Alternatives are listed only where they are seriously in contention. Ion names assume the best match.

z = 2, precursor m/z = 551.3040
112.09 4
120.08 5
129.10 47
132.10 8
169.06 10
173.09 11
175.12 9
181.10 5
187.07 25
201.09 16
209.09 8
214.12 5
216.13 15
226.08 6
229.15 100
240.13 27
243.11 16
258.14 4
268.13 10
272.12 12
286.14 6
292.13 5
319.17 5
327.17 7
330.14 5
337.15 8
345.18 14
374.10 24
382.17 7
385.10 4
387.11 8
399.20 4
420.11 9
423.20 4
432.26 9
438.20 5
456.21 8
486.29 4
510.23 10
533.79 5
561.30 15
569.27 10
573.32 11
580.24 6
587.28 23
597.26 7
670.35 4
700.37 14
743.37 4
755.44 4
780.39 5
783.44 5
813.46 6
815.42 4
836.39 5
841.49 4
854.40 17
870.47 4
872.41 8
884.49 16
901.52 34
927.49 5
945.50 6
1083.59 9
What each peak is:
m/z 175.12: y1 +R
m/z 319.17: y3 +SG
m/z 432.26: y4 +I
m/z 561.30: y5 +E
m/z 901.52: y8 +ALR
m/z 201.09: b2 +AE
m/z 272.12: b3 +A
m/z 670.35: b6 +LRE
m/z 783.44: b7 +I
m/z 870.47: b8 +S
m/z 927.49: b9 +G
m/z 700.37: y6-NH3
m/z 813.46: y7-NH3
m/z 884.49: y8-NH3
m/z 327.17: b6-NH3++
m/z 173.09: a2
m/z 755.44: a7
m/z 240.13: internal ISG-H2O
m/z 258.14: internal ISG
m/z 112.09: imm(R-NH3)
Peptide call: AEALREISGR
Conf.: confident
Alternatives: n/a
Formula: C45H80N16O16; Calculated monoisotopic mass: 1100.5938 Da; Precursor error: -0.3 ppm; Matched intensity: 29%; From protein: V-type proton ATPase catalytic subunit A (vha-13, Q9XW92); Organism: Caenorhabditis elegans; Measured neutral mass: 1100.593 Da; Order taken from the database: A1-E2, L4-R5

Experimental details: The sample under study is from Caenorhabditis elegans. The protease used was chymotrypsin.